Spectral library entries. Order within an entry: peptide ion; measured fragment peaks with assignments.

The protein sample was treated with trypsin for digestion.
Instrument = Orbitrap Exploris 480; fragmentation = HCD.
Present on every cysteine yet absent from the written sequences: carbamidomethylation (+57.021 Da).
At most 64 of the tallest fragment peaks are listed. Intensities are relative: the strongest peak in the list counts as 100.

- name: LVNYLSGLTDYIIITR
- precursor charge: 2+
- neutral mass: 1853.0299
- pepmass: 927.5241
Peak m/z	I	label
120.081	31
129.102	30
136.076	41	immonium Y
143.118	14
147.113	18
157.134	21
159.092	14
175.119	28	y1
185.129	23
185.165	42	a2
199.180	21
201.124	17
212.103	14
213.087	15
213.160	35	b2
215.139	36
216.098	15
227.102	33
227.175	14
230.077	14
234.145	14
243.134	20
250.119	29
256.166	16
262.151	22
278.114	19
327.203	50	b3
341.144	15
391.199	23	internal-NYL
413.182	23
456.220	19
458.262	33
484.325	14	y4-H2O
490.270	14	b4
551.257	15
758.417	16
778.489	23	y6
779.352	28
779.955	24
780.470	27
836.500	13
871.427	15
878.434	33
888.436	15
932.480	24
942.466	14
959.469	21
989.548	44
991.522	15
994.556	31	y8
1009.536	19
1045.560	24
1072.555	17
1117.546	43
1164.662	45	y10
1185.639	16
1201.675	23
1216.625	27
1241.609	24
1251.693	100	y11
1314.699	19
1329.691	22
1364.780	38	y12
1413.740	21
END
Certainty: confident